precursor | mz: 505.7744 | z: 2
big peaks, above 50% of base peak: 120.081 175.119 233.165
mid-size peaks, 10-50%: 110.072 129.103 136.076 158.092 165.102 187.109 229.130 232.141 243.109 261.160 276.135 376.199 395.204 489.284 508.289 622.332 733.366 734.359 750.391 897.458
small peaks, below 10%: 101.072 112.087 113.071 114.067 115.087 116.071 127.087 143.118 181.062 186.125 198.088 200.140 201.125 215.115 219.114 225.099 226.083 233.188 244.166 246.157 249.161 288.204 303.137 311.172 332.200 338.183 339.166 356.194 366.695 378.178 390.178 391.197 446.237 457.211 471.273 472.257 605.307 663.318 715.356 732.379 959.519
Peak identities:
ion	m/z
imm(Q)	101.072
imm(R-NH3)	112.087
imm(F)	120.081
imm(Y)	136.076
y1-NH3	158.092
y1	175.119
y2-NH3	215.115
y2	232.141
a2	233.165
internal QN	243.109
b2	261.160
internal FQ	276.135
internal QNL	356.194
y3-NH3	378.178
internal FQN	390.178
internal NLY	391.197
y3	395.204
y4	508.289
y5-NH3	605.307
y5	622.332
y6-NH3	733.366
y6	750.391
y7	897.458
Suggested sequence: IFQNLYGR
Probability correct: 99%
Modified residues: none
Molecular formula: C47H71N13O12
Mass error: -0.3 ppm
Share of listed intensity explained: 67%
Bonds covered: 7 of 7
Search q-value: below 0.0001
Organism: Neurospora crassa

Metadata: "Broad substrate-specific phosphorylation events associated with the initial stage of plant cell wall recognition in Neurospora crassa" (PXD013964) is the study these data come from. The sample material stems from Neurospora crassa. Experimental condition: strain: FGSC 2489; genotype: wild type; medium: Vogel's salts, pre-grown on 2% sucrose; treatment: D-galacturonic acid + L-rhamnose; dose: 1 mM each; time: 2 minute. The proteins were cleaved with trypsin. Acquired on Q Exactive.